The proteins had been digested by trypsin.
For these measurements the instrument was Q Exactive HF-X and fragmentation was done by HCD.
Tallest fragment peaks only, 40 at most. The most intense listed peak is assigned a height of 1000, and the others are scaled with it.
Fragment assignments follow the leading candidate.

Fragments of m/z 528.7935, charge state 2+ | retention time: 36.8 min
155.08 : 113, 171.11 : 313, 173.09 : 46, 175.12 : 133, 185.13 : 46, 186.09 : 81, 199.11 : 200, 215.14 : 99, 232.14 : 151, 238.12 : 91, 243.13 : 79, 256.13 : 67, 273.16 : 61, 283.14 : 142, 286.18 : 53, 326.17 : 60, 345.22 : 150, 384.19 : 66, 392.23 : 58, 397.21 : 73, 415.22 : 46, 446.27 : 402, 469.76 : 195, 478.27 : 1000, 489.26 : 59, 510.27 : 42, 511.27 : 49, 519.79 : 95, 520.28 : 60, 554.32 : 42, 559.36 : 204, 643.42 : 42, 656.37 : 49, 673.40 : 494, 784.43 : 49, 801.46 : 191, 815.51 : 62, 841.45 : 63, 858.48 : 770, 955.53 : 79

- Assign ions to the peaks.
  m/z 478.27: y9(2+)
m/z 858.48: y8
m/z 673.40: y6
m/z 446.27: y4
m/z 171.11: a2
m/z 559.36: y5
m/z 199.11: b2
m/z 469.76: y9-NH3(2+)
m/z 801.46: y7
m/z 232.14: y2
m/z 345.22: y3
m/z 283.14: int. PGQ
m/z 175.12: y1
m/z 155.08: int. PG
m/z 215.14: int. LT
m/z 519.79: prec-H2O(2+)
m/z 238.12: b3-H2O
m/z 186.09: int. GQ
m/z 955.53: y9
m/z 256.13: b3
m/z 384.19: b4
m/z 841.45: y8-NH3
m/z 520.28: prec-NH3(2+)
m/z 392.23: y7-H2O(2+)
m/z 784.43: y7-NH3
m/z 656.37: y6-NH3
m/z 510.27: int. PGQNL

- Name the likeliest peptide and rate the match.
  TPGQNLTLGR [99%]